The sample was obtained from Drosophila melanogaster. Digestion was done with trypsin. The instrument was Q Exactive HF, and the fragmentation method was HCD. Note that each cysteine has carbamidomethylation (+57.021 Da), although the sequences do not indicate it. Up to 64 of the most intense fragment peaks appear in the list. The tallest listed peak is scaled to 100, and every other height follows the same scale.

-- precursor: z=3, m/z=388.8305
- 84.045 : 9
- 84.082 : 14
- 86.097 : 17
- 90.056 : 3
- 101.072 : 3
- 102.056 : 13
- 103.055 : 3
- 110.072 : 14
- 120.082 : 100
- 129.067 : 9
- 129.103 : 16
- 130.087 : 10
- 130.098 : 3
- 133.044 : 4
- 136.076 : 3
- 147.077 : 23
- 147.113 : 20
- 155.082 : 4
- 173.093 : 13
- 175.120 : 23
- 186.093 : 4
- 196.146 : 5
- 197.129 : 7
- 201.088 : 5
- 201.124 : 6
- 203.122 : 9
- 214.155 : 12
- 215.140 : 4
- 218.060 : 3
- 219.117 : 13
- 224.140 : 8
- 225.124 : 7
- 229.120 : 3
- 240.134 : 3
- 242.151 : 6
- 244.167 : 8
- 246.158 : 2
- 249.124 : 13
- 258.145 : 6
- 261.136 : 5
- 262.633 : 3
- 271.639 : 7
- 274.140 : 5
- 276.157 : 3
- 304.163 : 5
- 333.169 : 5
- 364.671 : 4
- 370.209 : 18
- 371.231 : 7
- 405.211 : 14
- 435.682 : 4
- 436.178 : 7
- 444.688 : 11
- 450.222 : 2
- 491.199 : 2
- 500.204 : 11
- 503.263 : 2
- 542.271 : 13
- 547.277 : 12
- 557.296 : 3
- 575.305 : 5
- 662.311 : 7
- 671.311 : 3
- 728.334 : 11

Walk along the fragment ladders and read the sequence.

Precursor neutral mass is 1163.470 Da (m/z 388.8305, charge state 3+).

Series: y; read from: C-terminus; start: water plus a proton (19.018):
y1 175.120: +156.102 = R
y2 304.163: +129.043 = E
y3 405.211: +101.048 = T
y4 542.271: +137.060 = H
y5 671.311: +129.040 = E
y6 728.334: +57.023 = G
Between the last y ion and the whole peptide (MH+): 436.14 = residues left unassigned

From these steps alone: <gap 436.14>GEHTER.

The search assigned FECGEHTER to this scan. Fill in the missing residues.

FEC[Carbamidomethyl] accounts for the 436.14 gap (calc. 436.142).
Total: 1163.467 Da calculated, 1163.470 Da from the precursor.

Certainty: 99%
Ion assignments:
ion	m/z
y1	175.120
y2	304.163
y3	405.211
y4	542.271
y4^2	271.639
y5	671.311
y6	728.334
y6^2	364.671
y7^2	444.688
y4-H2O^2	262.633
y7-H2O^2	435.682
y7-NH3^2	436.178
y8-H2O^2	500.204
a2	249.124
int(CG)	218.060
immonium E-H2O	84.045
immonium E	102.056
immonium H	110.072
immonium F	120.082
immonium C(cam)	133.044